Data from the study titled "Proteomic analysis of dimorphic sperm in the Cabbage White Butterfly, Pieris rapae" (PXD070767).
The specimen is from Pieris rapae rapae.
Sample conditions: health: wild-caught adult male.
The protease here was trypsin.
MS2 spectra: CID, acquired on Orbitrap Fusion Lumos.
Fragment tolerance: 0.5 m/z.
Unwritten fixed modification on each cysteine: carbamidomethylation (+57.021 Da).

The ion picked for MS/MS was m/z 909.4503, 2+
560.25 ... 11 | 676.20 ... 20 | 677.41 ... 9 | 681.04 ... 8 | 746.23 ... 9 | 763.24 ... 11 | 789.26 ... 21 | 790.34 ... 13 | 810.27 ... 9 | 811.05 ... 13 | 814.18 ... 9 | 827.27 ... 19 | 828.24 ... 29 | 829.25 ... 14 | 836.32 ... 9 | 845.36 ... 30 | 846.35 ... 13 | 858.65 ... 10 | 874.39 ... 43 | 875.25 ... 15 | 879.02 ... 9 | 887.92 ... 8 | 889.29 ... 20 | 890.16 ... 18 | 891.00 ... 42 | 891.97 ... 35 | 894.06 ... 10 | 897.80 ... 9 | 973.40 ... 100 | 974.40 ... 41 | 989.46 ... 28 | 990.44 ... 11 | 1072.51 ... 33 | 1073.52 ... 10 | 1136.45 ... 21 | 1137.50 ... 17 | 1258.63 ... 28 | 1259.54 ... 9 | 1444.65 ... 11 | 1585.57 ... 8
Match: TNSAWWVPLSVLCER (99%)
Chemical formula: C82H124N22O23S
Theoretical neutral mass: 1816.8930 Da
Share of listed intensity explained: 50%
Backbone bonds with an ion: 6 of 14
Order not fixed by the main ion series: T1-A4, P8-L9, V11-R15
Fragment ions: 676.20 [y5], 763.24 [y6], 973.40 [y8], 1072.51 [y9], 1258.63 [y10], 1444.65 [y11], 560.25 [b5], 746.23 [b6], 845.36 [b7], 827.27 [b7-H2O], 828.24 [b7-NH3], 829.25 [b7-NH3 13C], 846.35 [b7 13C], 974.40 [y8 13C], 1073.52 [y9 13C], 1259.54 [y10 13C]